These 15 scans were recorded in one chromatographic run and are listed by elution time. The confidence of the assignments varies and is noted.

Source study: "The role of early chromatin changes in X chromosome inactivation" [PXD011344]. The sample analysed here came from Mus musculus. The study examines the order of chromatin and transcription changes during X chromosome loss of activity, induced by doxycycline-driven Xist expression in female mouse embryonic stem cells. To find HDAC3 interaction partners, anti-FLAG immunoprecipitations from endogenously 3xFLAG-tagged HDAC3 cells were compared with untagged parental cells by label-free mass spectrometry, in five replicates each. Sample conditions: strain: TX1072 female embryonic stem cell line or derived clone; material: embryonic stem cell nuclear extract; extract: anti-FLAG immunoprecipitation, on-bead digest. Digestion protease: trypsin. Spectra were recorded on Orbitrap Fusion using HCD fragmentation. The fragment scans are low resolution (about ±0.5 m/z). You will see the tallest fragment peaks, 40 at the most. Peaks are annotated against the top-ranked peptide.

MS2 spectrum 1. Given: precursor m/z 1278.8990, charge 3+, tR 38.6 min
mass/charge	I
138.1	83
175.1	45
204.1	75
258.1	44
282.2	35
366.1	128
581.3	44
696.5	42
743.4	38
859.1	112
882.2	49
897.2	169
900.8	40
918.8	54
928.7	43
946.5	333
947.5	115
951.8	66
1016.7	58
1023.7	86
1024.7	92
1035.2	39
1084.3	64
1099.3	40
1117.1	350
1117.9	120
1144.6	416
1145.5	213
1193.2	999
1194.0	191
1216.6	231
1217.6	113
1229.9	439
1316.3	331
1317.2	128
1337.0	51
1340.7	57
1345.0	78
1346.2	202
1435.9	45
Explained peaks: 366.1: y3 +PHL | 946.5: y8 | 951.8: y16^2+ | 1099.3: y30^3+ | 1193.2: y33^3+ +PPS | 1216.6: y34^3+ +A | 258.1: b2 +WA | 1229.9: b23^2+ | 882.2: b25^3+ +GE | 928.7: y8-H2O | 1023.7: b10 or b20-NH3^2+ | 947.5: y8 13C
Possible sequences:
  WAPPSPTASQSQSPGHPMSMEEHGEEDPPEEKPHL with an M+1 precursor: 0.60
  anything else: 0.40
Measured neutral mass: 3833.675 Da (M+1 peak)

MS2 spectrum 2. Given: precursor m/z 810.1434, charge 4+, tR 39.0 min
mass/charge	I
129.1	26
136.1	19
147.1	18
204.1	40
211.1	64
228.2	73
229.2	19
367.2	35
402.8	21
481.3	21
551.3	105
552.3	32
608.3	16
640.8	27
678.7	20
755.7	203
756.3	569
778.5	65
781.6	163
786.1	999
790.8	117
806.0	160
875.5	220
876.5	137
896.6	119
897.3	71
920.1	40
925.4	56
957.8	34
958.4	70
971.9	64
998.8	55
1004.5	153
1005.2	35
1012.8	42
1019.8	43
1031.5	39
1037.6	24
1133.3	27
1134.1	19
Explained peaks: 147.1: y1 +K | 204.1: y2 +G | 367.2: y3 +Y | 481.3: y4 +N | 778.5: y7 +PSL | 875.5: y8 +P | 896.6: y25^3+ | 1004.5: y28^3+ +PPE | 228.2: b2 +AR | 551.3: b5 +PPE | 402.8: b7^2+ +PR | 129.1: y1-H2O | 1031.5: y10-H3PO4 | 211.1: b2-NH3 | 1133.3: b22-H3PO4^2+ | 786.1: precursor-H3PO4^4+ | 806.0: precursor-H2O^4+ | 136.1: Y immonium | 552.3: b5 13C | 876.5: y8 13C
Possible sequences:
  ARPPEPRPPSTPAPPVRDSCSS[Phospho]PPSLNYGK: 0.50
  ARPPEPRPPSTPAPPVRDSCS[Phospho]SPPSLNYGK: 0.15
  ARPPEPRPPST[Phospho]PAPPVRDSCSSPPSLNYGK: 0.10
  ARPPEPRPPSTPAPPVRDS[Phospho]CSSPPSLNYGK: 0.10
  anything else: 0.15
Measured neutral mass: 3236.544 Da

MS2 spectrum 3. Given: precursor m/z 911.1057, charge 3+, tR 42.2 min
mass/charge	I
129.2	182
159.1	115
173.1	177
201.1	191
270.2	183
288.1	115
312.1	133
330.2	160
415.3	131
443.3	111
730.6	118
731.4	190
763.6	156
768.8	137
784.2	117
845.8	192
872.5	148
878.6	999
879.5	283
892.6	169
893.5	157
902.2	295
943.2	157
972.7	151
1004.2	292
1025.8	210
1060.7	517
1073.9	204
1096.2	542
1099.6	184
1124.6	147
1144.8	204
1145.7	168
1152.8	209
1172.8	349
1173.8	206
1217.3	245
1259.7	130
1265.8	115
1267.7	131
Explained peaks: 201.1: b2 +VT | 330.2: b3 +E | 443.3: b4 +L | 1172.8: b20^2+ | 1004.2: y17-H3PO4^2+ | 1060.7: y18-H3PO4^2+ | 1096.2: y19-H3PO4^2+ | 1152.8: y20-H3PO4^2+ | 1217.3: y21-H3PO4^2+ | 1267.7: y22-H3PO4^2+ | 312.1: b3-H2O | 1099.6: b19-H2O^2+ | 173.1: a2 | 415.3: a4 | 878.6: precursor-H3PO4^3+
Possible sequences:
  VTELALSVEHLQNQNS[Phospho]EKDQVNR: 0.45
  VTELALS[Phospho]VEHLQNQNSEKDQVNR: 0.25
  anything else: 0.30
Measured neutral mass: 2730.295 Da

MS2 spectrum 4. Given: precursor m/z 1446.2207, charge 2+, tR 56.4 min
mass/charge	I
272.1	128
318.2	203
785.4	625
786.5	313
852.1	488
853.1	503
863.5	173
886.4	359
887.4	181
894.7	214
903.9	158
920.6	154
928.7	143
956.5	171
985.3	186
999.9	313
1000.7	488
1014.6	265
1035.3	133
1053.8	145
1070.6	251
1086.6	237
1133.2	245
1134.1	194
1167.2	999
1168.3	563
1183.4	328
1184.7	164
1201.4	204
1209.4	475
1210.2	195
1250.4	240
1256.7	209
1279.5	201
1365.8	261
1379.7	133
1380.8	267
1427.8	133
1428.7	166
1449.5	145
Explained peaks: 318.2: y3 +NGK | 785.4: y7 | 886.4: y8 +T | 999.9: y9 +I | 1086.6: b9 | 1053.8: b19^2+ | 1184.7: y11-NH3 | 786.5: y7 13C | 887.4: y8 13C
Possible sequences:
  IVQTYHVNMAGTNPYTTITPQEINGK with an M+1 precursor: 0.20
  IVQTYHVN[Deamidated]MAGTNPYTTITPQEINGK: 0.05
  IVQ[Deamidated]TYHVNMAGTNPYTTITPQEINGK: 0.05
  anything else: 0.70
Measured neutral mass: 2890.427 Da (M+1 peak)

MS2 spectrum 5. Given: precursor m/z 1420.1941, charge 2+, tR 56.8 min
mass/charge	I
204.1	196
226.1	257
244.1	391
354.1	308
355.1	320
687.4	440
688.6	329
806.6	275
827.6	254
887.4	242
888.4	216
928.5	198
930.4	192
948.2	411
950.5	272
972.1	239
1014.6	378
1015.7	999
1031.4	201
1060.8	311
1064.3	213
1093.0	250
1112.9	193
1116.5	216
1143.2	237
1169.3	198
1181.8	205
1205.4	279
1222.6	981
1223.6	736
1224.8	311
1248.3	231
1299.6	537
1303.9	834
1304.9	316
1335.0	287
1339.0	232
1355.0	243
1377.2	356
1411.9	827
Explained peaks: 244.1: y2 +PK | 687.4: y6 | 1335.0: y26^2+ | 887.4: b10 | 226.1: y2-H2O | 354.1: y3-H2O
Possible sequences:
  GLASGSAETLPANFRVTSSMSSPSMQPK with an M+1 precursor: 0.60
  anything else: 0.40
Measured neutral mass: 2838.374 Da (M+1 peak)

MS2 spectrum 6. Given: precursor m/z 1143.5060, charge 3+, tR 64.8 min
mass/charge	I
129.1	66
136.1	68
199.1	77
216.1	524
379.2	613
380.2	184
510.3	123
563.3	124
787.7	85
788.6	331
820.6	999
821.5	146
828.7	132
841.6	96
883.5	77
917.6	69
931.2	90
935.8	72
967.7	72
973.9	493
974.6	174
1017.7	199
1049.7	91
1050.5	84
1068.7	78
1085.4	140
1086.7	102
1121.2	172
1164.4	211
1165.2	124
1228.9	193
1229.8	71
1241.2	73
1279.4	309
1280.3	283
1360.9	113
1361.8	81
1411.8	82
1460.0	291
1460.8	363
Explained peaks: 1085.4: y18^2+ | 1121.2: y19^2+ +A | 1164.4: y20^2+ +S | 1228.9: y21^2+ +E | 1279.4: y22^2+ +T | 1411.8: y24^2+ +TY | 1460.0: y25^2+ +P | 973.9: y25^3+ | 216.1: b2 +SQ | 379.2: b3 +Y | 510.3: b4 +M | 917.6: y8-NH3 | 199.1: b2-NH3 | 1017.7: y26^3+ or b26-H2O^3+ | 136.1: Y immonium | 380.2: b3 13C
Possible sequences:
  SQYMPTYTESAATYMEHERDCYIPTVQ[Deamidated]GR: 0.55
  SQYMPTYTESAATYMEHERDCYIPTVQGR with an M+1 precursor: 0.15
  anything else: 0.30
Measured neutral mass: 3427.496 Da

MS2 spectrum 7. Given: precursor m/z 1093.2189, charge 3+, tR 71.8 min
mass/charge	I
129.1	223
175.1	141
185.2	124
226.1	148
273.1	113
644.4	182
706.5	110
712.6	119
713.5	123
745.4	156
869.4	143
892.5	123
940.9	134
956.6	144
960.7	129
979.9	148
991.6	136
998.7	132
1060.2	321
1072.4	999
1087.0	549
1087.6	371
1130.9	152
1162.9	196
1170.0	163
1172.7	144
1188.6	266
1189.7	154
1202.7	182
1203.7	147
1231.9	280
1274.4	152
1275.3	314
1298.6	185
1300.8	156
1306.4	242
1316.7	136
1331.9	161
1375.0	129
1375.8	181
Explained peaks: 175.1: y1 +R | 644.4: y6 | 745.4: y7 +T | 892.5: y8 +F | 1162.9: y23^2+ | 1375.0: y27^2+ | 273.1: b3 +GQS | 869.4: b19^2+ | 1316.7: b27^2+ | 1087.0: precursor-H2O^3+
Possible sequences:
  GQSIAASLSHSAGNISALADKGDTMFTPVVSSR with an M+2 precursor: 0.85
  anything else: 0.15
Backbone bonds with an ion: 8 of 32
Measured neutral mass: 3276.635 Da (M+2 peak)

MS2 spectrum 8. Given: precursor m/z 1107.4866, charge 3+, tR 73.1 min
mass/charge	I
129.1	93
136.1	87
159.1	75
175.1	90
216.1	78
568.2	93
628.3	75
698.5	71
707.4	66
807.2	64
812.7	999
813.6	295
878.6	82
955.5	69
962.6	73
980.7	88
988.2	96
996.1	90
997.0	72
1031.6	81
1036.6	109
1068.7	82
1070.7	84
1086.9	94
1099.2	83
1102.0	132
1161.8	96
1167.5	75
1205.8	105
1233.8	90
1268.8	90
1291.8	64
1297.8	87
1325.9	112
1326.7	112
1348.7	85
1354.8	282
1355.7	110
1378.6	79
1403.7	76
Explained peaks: 175.1: y1 +R | 1036.6: y9 | 962.6: y16^2+ | 1268.8: y21^2+ | 1325.9: y23^2+ +GG | 1233.8: b12 | 1070.7: y18-H2O^2+ | 1378.6: b13-H2O | 136.1: Y immonium
Possible sequences:
  YSSQFGGGSQYAYFHEEDETSFQLVDTAR with an M+1 precursor: 0.45
  anything else: 0.55
Measured neutral mass: 3319.438 Da (M+1 peak)

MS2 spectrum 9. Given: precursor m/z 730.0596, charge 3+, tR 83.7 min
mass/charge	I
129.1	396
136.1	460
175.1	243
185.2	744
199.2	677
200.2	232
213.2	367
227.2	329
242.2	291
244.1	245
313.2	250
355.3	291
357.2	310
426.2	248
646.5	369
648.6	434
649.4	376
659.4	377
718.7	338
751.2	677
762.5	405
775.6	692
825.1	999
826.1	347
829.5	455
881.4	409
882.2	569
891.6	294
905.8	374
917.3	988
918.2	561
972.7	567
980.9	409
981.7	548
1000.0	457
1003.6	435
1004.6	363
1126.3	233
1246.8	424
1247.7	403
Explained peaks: 175.1: y1 +R | 659.4: y6 | 829.5: y8 +GI | 775.6: y14^2+ | 825.1: y15^2+ +V | 917.3: y17^2+ +AI | 980.9: y18^2+ +Q | 227.2: b2 +LL | 355.3: b3 +Q | 426.2: b4 +A | 199.2: a2 | 881.4: y16^2+ or b8
Possible sequences:
  LLQAIVDQCMDKGIALTQAR with an M+1 precursor: 0.90
Backbone bonds with an ion: 8 of 19
Measured neutral mass: 2187.157 Da (M+1 peak)

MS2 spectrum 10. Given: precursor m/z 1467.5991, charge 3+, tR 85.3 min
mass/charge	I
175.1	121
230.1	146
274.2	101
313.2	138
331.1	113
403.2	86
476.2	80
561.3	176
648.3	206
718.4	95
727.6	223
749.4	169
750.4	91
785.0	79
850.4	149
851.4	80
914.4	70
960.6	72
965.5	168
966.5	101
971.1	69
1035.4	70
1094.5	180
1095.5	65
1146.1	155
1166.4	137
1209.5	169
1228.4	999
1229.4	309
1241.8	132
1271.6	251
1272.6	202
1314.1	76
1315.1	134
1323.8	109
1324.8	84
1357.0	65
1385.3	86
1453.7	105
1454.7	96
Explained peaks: 175.1: y1 +R | 274.2: y2 +V | 403.2: y3 +E | 561.3: y5 +GT | 648.3: y6 +S | 749.4: y7 +T | 850.4: y8 +T | 965.5: y9 +D | 1094.5: y10 +E | 1209.5: y11 +D | 1453.7: y13 +PF | 727.6: y13^2+ | 914.4: y17^2+ | 971.1: y18^2+ +N | 1323.8: y25^2+ | 230.1: b2 +TQ | 331.1: b3 +T | 313.2: b3-H2O | 476.2: b4-H2O | 750.4: y7 13C | 851.4: y8 13C | 966.5: y9 13C | 1095.5: y10 13C | 1454.7: y13 13C
Possible sequences:
  TQTYPTDWSDDESNNPFSSTDANGDSNPFDEDTTSGTEVR with an M+1 precursor: 0.75
  TQTYPTDWSDDESNNPFSSTDAN[Deamidated]GDSNPFDEDTTSGTEVR: 0.05
  anything else: 0.20
Measured neutral mass: 4399.775 Da (M+1 peak)

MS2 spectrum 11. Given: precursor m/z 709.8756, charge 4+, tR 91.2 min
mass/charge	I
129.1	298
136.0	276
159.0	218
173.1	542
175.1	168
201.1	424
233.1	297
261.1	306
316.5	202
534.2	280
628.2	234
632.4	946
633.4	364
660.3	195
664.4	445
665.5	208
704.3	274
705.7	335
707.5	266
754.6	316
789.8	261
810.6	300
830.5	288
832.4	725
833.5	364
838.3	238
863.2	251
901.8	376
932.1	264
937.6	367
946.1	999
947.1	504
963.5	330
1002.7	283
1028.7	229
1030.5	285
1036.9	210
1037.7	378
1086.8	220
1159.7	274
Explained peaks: 173.1: y3^2+ +VVK | 632.4: y6 +PCS | 838.3: y15^2+ | 1086.8: y20^2+ | 664.4: b6 | 129.1: y1-H2O | 534.2: b5-NH3 | 832.4: y8 or b8 | 946.1: y17^2+ or b17^2+ | 1002.7: y18^2+ or b18^2+ | 633.4: y6 13C | 665.5: b6 13C
Possible sequences:
  QHDAVIPAISEIREEMALSLPCSVVK with an M+1 precursor: 0.90
Backbone bonds with an ion: 4 of 25
Measured neutral mass: 2835.473 Da (M+1 peak)

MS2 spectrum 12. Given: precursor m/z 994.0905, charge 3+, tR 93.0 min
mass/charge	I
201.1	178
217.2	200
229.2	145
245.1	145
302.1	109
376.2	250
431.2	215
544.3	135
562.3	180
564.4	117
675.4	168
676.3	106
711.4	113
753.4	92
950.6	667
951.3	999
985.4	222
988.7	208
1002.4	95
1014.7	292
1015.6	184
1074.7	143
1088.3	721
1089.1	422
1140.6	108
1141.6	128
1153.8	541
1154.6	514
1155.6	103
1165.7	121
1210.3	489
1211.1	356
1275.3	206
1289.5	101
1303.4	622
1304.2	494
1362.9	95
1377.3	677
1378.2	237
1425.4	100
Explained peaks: no ion series assigned
Possible sequences: no confident match
Measured neutral mass: 2979.250 Da

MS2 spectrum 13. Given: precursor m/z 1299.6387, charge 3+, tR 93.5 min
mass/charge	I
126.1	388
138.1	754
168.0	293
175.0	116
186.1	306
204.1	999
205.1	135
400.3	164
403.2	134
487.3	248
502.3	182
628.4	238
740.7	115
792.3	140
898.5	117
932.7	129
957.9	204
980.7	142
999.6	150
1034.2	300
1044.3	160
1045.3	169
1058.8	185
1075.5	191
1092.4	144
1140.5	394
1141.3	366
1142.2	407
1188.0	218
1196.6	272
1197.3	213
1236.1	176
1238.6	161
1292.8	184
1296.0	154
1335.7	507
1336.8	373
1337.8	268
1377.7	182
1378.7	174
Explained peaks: 204.1: y2 +GK | 487.3: y5 +SPV | 1075.5: y11 | 1238.6: y12 +Y | 1335.7: y13 +P | 898.5: b9 | 999.6: b10 +T | 1377.7: b13 +TYN | 186.1: y2-H2O | 400.3: y4 or b8^2+ | 1188.0: b22^2+ or y33^3+ | 1336.8: y13 13C | 1378.7: b13 13C
Possible sequences:
  VFSVGTHAVTTYNPNTLEVTNQWPYGDICSISPVGK with an M+2 precursor: 0.40
  VFSVGTHAVTTYN[Deamidated]PNTLEVTNQWPYGDICSISPVGK with an M+1 precursor: 0.20
  VFSVGTHAVTTYNPN[Deamidated]TLEVTNQWPYGDICSISPVGK with an M+1 precursor: 0.20
  VFSVGTHAVTTYNPNTLEVTN[Deamidated]QWPYGDICSISPVGK with an M+1 precursor: 0.10
  anything else: 0.10
Measured neutral mass: 3895.894 Da (M+2 peak)

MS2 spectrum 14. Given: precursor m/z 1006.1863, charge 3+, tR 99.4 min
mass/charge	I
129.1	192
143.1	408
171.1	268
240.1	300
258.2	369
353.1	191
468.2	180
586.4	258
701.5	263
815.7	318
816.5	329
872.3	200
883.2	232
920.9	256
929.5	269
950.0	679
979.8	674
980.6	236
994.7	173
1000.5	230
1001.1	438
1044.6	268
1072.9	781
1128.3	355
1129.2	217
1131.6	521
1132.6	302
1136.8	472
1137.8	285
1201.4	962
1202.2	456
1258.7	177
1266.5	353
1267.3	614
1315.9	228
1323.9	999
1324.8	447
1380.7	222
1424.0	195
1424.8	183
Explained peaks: 586.4: y9^2+ | 258.2: b3 +SAV | 1044.6: b10 | 1131.6: b11 +S | 872.3: b16^2+ | 240.1: b3-H2O | 816.5: a8 | 1132.6: b11 13C
Possible sequences:
  SAVEQLCLAESARPRMTVEEQLERIR with an M+2 precursor: 0.30
  SAVEQLCLAESARPRMTVEEQ[Deamidated]LERIR with an M+1 precursor: 0.20
  SAVEQ[Deamidated]LCLAESARPRMTVEEQLERIR with an M+1 precursor: 0.15
  anything else: 0.35
Measured neutral mass: 3015.537 Da (M+2 peak)

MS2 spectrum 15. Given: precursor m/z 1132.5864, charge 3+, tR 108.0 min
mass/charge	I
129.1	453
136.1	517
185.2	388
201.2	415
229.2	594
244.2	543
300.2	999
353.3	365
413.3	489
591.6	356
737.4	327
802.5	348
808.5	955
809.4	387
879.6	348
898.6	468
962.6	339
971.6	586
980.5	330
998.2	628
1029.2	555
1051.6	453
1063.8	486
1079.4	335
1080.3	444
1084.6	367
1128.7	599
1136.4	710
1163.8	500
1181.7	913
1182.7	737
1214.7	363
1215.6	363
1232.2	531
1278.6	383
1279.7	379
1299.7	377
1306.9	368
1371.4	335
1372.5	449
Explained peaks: 244.2: y2 +PK | 808.5: y8 | 971.6: y9 +Y | 1084.6: y10 +L | 1181.7: y11 +P | 591.6: y11^2+ | 1029.2: y18^2+ | 1079.4: y19^2+ +T | 1136.4: y20^2+ +L | 1306.9: y23^2+ +DLL | 1371.4: y24^2+ +E | 229.2: b2 +VE | 300.2: b3 +A | 413.3: b4 +L | 898.6: b8 | 129.1: y1-H2O | 201.2: a2 | 136.1: Y immonium | 809.4: y8 13C | 1182.7: y11 13C
Possible sequences:
  VEALLQEDLLLTKPEMFENPLYGSVSSFPK with an M+1 precursor: 0.70
  VEALLQEDLLLTKPEMFEN[Deamidated]PLYGSVSSFPK: 0.10
  anything else: 0.20
Measured neutral mass: 3394.737 Da (M+1 peak)